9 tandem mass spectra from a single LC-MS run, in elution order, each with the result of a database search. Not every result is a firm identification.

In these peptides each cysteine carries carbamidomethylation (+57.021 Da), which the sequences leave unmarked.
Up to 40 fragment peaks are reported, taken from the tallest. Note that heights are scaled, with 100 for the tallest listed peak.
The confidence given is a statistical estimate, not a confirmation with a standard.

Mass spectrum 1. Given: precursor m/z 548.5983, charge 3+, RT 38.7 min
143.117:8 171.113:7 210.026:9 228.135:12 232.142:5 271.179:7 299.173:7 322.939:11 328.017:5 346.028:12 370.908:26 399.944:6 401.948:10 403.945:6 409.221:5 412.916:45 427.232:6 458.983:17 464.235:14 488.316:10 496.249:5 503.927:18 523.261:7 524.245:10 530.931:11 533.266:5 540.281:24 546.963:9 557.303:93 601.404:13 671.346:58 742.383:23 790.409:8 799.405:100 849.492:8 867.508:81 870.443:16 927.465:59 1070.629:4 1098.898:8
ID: ALSHCTLEQAQETR
Match confidence: uncertain
Fragment annotation:
143.117 8 ?
171.113 7 ?
210.026 9 ?
228.135 12 ?
232.142 5 ?
271.179 7 ?
299.173 7 ?
322.939 11 ?
328.017 5 ?
346.028 12 ?
370.908 26 ?
399.944 6 ?
401.948 10 ?
403.945 6 ?
409.221 5 b4
412.916 45 ?
427.232 6 ?
458.983 17 ?
464.235 14 ?
488.316 10 ?
496.249 5 ?
503.927 18 ?
523.261 7 ?
524.245 10 ?
530.931 11 ?
533.266 5 y4
540.281 24 ?
546.963 9 ?
557.303 93 ?
601.404 13 ?
671.346 58 ?
742.383 23 ?
790.409 8 ?
799.405 100 ?
849.492 8 ?
867.508 81 ?
870.443 16 ?
927.465 59 ?
1070.629 4 ?
1098.898 8 ?
Probably co-isolated: GLGAGANPEVGR/2 at m/z 549.29, with 171.11: b2 | 228.14: b3 | 232.14: y2 | 299.17: b4 | 427.23: b6 | 557.30: y5 | 671.35: y6 | 742.38: y7 | 799.41: y8 | 870.44: y9 | 927.47: y10

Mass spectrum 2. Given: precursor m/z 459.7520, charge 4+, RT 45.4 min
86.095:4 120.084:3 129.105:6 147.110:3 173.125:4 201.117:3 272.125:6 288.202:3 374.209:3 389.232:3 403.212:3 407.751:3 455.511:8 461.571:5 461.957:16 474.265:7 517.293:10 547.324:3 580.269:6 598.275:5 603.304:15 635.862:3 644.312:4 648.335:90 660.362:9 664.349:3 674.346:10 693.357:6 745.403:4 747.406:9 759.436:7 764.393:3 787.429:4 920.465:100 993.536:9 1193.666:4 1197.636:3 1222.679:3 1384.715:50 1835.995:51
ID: SLKEGQTVSFVAEKGQK
Match confidence: probable
Modified residues: none; Formula: C80H134N22O27; Bonds covered: 5 of 16
Fragment annotation:
86.095 4 Imm-L/I
120.084 3 ?
129.105 6 ?
147.110 3 y1
173.125 4 a2
201.117 3 ?
272.125 6 ?
288.202 3 ?
374.209 3 ?
389.232 3 ?
403.212 3 ?
407.751 3 ?
455.511 8 ?
461.571 5 ?
461.957 16 ?
474.265 7 ?
517.293 10 ?
547.324 3 ?
580.269 6 ?
598.275 5 ?
603.304 15 ?
635.862 3 ?
644.312 4 ?
648.335 90 ?
660.362 9 y6
664.349 3 ?
674.346 10 ?
693.357 6 ?
745.403 4 ?
747.406 9 ?
759.436 7 y7
764.393 3 ?
787.429 4 ?
920.465 100 ?
993.536 9 y9
1193.666 4 y11
1197.636 3 ?
1222.679 3 ?
1384.715 50 ?
1835.995 51 prec

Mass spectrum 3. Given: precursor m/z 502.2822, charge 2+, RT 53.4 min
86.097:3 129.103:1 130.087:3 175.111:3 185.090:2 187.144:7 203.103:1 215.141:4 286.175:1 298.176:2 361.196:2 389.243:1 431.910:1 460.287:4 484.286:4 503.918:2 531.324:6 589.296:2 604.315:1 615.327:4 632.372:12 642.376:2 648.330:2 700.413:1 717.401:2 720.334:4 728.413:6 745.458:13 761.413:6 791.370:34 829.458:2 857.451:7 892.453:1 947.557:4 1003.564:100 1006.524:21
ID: RVLDMLEK
Match confidence: probable
Modified residues: none; Formula: C43H78N12O13S; Bonds covered: 4 of 7; Protein: Chaperone protein HtpG (htpG, Q3KFT8)
Fragment annotation:
86.097 3 Imm-L/I
129.103 1 y1-H2O
130.087 3 y1-NH3
175.111 3 ?
185.090 2 ?
187.144 7 ?
203.103 1 ?
215.141 4 ?
286.175 1 ?
298.176 2 ?
361.196 2 ?
389.243 1 y3
431.910 1 ?
460.287 4 ?
484.286 4 b4
503.918 2 ?
531.324 6 ?
589.296 2 ?
604.315 1 ?
615.327 4 b5
632.372 12 ?
642.376 2 ?
648.330 2 ?
700.413 1 a6
717.401 2 ?
720.334 4 ?
728.413 6 b6
745.458 13 ?
761.413 6 ?
791.370 34 ?
829.458 2 y7-H2O
857.451 7 b7
892.453 1 ?
947.557 4 ?
1003.564 100 prec
1006.524 21 ?

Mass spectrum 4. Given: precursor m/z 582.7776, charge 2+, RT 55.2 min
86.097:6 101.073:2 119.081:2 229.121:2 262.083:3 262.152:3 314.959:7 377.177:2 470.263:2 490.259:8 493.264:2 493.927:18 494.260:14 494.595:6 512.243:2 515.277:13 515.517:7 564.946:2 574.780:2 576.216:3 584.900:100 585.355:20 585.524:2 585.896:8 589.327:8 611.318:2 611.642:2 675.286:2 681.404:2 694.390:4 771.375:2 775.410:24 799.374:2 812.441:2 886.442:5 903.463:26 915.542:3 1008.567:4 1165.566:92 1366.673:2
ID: TCQWVIDSR
Match confidence: secure
Modified residues: only the fixed ones; Formula: C49H77N15O16S; Bonds covered: 6 of 8
Fragment annotation:
86.097 6 Imm-L/I
101.073 2 ?
119.081 2 ?
229.121 2 ?
262.083 3 b2
262.152 3 y2
314.959 7 ?
377.177 2 y3
470.263 2 ?
490.259 8 y4
493.264 2 ?
493.927 18 ?
494.260 14 ?
494.595 6 ?
512.243 2 ?
515.277 13 ?
515.517 7 ?
564.946 2 ?
574.780 2 ?
576.216 3 b4
584.900 100 ?
585.355 20 ?
585.524 2 ?
585.896 8 ?
589.327 8 y5
611.318 2 ?
611.642 2 ?
675.286 2 b5
681.404 2 ?
694.390 4 ?
771.375 2 ?
775.410 24 y6
799.374 2 ?
812.441 2 ?
886.442 5 y7-NH3
903.463 26 y7
915.542 3 ?
1008.567 4 ?
1165.566 92 ?
1366.673 2 ?

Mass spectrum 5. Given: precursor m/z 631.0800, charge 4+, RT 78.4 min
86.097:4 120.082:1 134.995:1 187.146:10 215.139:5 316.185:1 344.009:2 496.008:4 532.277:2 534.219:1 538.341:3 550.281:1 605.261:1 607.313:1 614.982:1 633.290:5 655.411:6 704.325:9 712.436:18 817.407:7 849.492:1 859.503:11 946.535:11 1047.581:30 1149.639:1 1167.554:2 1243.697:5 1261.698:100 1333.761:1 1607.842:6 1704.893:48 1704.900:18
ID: FGEAEVALPGGCAIGSRPVDLHIR
Match confidence: probable
Modified residues: only the fixed ones; Formula: C110H177N33O33S; Bonds covered: 9 of 23; Protein: UDP-N-acetylglucosamine 1-carboxyvinyltransferase (murA, Q3KHZ4)
Fragment annotation:
86.097 4 Imm-L/I
120.082 1 Imm-F
134.995 1 ?
187.146 10 ?
215.139 5 ?
316.185 1 ?
344.009 2 ?
496.008 4 ?
532.277 2 ?
534.219 1 b5
538.341 3 y4
550.281 1 ?
605.261 1 ?
607.313 1 ?
614.982 1 ?
633.290 5 b6
655.411 6 ?
704.325 9 b7
712.436 18 ?
817.407 7 b8
849.492 1 y7
859.503 11 ?
946.535 11 ?
1047.581 30 ?
1149.639 1 y10
1167.554 2 ?
1243.697 5 ?
1261.698 100 ?
1333.761 1 y12
1607.842 6 y15
1704.893 48 y16
1704.900 18 ?
Probably co-isolated: TLTSFGPANLIK/2 at m/z 631.36, with 215.14: b2 | 316.19: b3 | 655.41: y6 | 712.44: y7 | 859.50: y8 | 946.54: y9 | 1047.58: y10

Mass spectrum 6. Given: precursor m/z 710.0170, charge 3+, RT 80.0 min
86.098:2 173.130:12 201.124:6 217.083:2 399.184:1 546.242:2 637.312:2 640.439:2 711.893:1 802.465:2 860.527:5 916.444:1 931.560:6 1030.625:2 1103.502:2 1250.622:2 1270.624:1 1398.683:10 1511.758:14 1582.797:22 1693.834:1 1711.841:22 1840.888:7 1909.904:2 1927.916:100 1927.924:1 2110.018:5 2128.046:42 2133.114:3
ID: SLSEEALQQYFATEEARR
Match confidence: probable
Modified residues: none; Formula: C91H142N26O33; Bonds covered: 7 of 17; Protein: Multidrug/solvent efflux pump outer membrane protein MepC (mepC_1, A0A5E7RD69)
Fragment annotation:
86.098 2 Imm-L/I
173.130 12 a2
201.124 6 b2
217.083 2 int. SE
399.184 1 b4-H2O
546.242 2 b5
637.312 2 ?
640.439 2 ?
711.893 1 ?
802.465 2 ?
860.527 5 ?
916.444 1 ?
931.560 6 ?
1030.625 2 ?
1103.502 2 ?
1250.622 2 ?
1270.624 1 y10
1398.683 10 y11
1511.758 14 y12
1582.797 22 y13
1693.834 1 y14-H2O
1711.841 22 y14
1840.888 7 y15
1909.904 2 y16-H2O
1927.916 100 y16
1927.924 1 ?
2110.018 5 ?
2128.046 42 prec
2133.114 3 ?

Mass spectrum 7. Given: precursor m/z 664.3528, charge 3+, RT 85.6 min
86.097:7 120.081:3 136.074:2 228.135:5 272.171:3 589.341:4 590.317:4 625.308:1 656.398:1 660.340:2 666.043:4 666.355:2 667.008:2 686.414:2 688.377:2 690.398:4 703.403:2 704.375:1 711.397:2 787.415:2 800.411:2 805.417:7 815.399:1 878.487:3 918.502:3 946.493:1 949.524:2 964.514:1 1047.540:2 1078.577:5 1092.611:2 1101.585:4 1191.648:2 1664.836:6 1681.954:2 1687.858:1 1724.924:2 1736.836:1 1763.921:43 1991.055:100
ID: VQVSEQEVKNFLASDLGK
Match confidence: probable
Modified residues: none; Formula: C87H143N23O30; Bonds covered: 6 of 17
Fragment annotation:
86.097 7 Imm-L/I
120.081 3 Imm-F
136.074 2 ?
228.135 5 b2
272.171 3 ?
589.341 4 ?
590.317 4 y6
625.308 1 ?
656.398 1 ?
660.340 2 ?
666.043 4 ?
666.355 2 ?
667.008 2 ?
686.414 2 ?
688.377 2 ?
690.398 4 ?
703.403 2 y7
704.375 1 ?
711.397 2 ?
787.415 2 ?
800.411 2 ?
805.417 7 ?
815.399 1 ?
878.487 3 ?
918.502 3 ?
946.493 1 y17++
949.524 2 ?
964.514 1 y9
1047.540 2 ?
1078.577 5 ?
1092.611 2 y10
1101.585 4 ?
1191.648 2 ?
1664.836 6 ?
1681.954 2 ?
1687.858 1 ?
1724.924 2 ?
1736.836 1 ?
1763.921 43 y16
1991.055 100 prec

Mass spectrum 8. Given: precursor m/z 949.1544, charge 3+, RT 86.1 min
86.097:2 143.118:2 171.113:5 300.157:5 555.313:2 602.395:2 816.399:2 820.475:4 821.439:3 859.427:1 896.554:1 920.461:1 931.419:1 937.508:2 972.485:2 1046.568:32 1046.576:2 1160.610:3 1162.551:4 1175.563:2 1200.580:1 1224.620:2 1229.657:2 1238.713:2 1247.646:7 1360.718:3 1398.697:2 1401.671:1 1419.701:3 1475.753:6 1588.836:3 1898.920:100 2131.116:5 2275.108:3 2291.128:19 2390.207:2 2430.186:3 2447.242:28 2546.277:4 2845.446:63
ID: GLEVGVCGLDEKLDLSNPESMSVLKR
Match confidence: secure
Modified residues: only the fixed ones; Formula: C120H205N33O42S2; Bonds covered: 15 of 25; Protein: Carbamoyl phosphate synthase large chain (carB, A0A4Y9TH57)
Fragment annotation:
86.097 2 Imm-L/I
143.118 2 a2
171.113 5 b2
300.157 5 b3
555.313 2 b6
602.395 2 y5
816.399 2 ?
820.475 4 y7
821.439 3 ?
859.427 1 ?
896.554 1 ?
920.461 1 ?
931.419 1 ?
937.508 2 ?
972.485 2 y17-NH3++
1046.568 32 y9
1046.576 2 ?
1160.610 3 y10
1162.551 4 ?
1175.563 2 ?
1200.580 1 ?
1224.620 2 ?
1229.657 2 ?
1238.713 2 ?
1247.646 7 y11
1360.718 3 y12
1398.697 2 ?
1401.671 1 ?
1419.701 3 ?
1475.753 6 y13
1588.836 3 y14
1898.920 100 ?
2131.116 5 y19
2275.108 3 ?
2291.128 19 y20
2390.207 2 y21
2430.186 3 b23
2447.242 28 y22
2546.277 4 y23
2845.446 63 prec

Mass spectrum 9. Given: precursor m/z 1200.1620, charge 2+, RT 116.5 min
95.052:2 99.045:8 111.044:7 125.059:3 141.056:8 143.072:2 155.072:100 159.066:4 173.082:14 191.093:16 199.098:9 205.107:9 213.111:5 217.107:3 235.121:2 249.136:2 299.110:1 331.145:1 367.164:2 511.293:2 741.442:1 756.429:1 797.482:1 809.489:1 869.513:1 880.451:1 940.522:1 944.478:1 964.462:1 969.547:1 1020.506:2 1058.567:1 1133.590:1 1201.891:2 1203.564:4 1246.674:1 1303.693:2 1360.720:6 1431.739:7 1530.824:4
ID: GSIVTAVIGAVAGGLLGSATEEGLTR
Match confidence: probable
Modified residues: none; Formula: C103H179N29O36; Bonds covered: 7 of 25
Fragment annotation:
95.052 2 ?
99.045 8 ?
111.044 7 ?
125.059 3 ?
141.056 8 ?
143.072 2 ?
155.072 100 ?
159.066 4 ?
173.082 14 ?
191.093 16 ?
199.098 9 ?
205.107 9 ?
213.111 5 ?
217.107 3 ?
235.121 2 ?
249.136 2 ?
299.110 1 ?
331.145 1 ?
367.164 2 ?
511.293 2 b6-H2O
741.442 1 ?
756.429 1 ?
797.482 1 ?
809.489 1 ?
869.513 1 b10
880.451 1 ?
940.522 1 ?
944.478 1 ?
964.462 1 ?
969.547 1 ?
1020.506 2 y10
1058.567 1 ?
1133.590 1 y11
1201.891 2 ?
1203.564 4 ?
1246.674 1 y12
1303.693 2 y13
1360.720 6 y14
1431.739 7 y15
1530.824 4 y16

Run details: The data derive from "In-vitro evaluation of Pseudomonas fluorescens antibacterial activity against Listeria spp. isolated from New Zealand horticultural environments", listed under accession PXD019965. This one is from Pseudomonas fluorescens. Pseudomonas fluorescens isolates from an apple packhouse that inhibit Listeria on solid media were profiled by whole-cell lysate proteomics to compare secretion system proteins, especially the type VI secretion system, among strains. Four strains were analysed. Cultures grown 24 h in BHI broth, pelleted; whole-cell lysates urea-denatured, cysteines alkylated with iodoacetamide, trypsin digested; nanoLC-MS/MS on TripleTOF 6600 with information-dependent acquisition, ProteinPilot search against UniProt P. fluorescens. The sample: material: cells; medium: BHI broth; time: 24 h growth; extract: whole-cell lysate, tryptic digest. Proteolytic enzyme: trypsin. Instrument of acquisition: TripleTOF 6600.